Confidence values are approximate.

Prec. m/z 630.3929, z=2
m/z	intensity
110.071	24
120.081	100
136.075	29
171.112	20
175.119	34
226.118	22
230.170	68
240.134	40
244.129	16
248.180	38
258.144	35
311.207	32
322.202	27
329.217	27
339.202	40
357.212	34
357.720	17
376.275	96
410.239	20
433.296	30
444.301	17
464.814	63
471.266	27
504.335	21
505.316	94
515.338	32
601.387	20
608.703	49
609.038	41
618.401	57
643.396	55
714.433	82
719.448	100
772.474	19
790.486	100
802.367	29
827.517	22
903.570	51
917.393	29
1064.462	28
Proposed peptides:
- LGSVLATLEK(tmt) - 99%
Modifications: a TMT 6/10/11-plex tag on K10 | Chemical formula: C54[13C]4H103N12[15N]O17 | Monoisotopic mass: 1258.7699 Da | Precursor error: +1.0 ppm | Intensity explained: 49% | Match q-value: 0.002 | Order taken from the database: L1-G2
What each peak is: 376.275 -> y1, 505.316 -> y2, 618.401 -> y3, 719.448 -> y4, 790.486 -> y5, 903.570 -> y6, 171.112 -> b2, 258.144 -> b3, 357.212 -> b4, 772.474 -> y5-H2O, 240.134 -> b3-H2O, 339.202 -> b4-H2O, 329.217 -> a4, 226.118 -> int(GSV-H2O), 244.129 -> int(GSV), 230.170 -> cleaved tag

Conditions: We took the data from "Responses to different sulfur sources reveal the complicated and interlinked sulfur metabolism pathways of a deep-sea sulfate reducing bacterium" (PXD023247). The sample material stems from Oceanidesulfovibrio marinus. The sample: run type: fraction series; strain: CS1; material: cells. Proteins were proteolysed with trypsin. Mass spectrometer Q Exactive Plus, fragmentation HCD.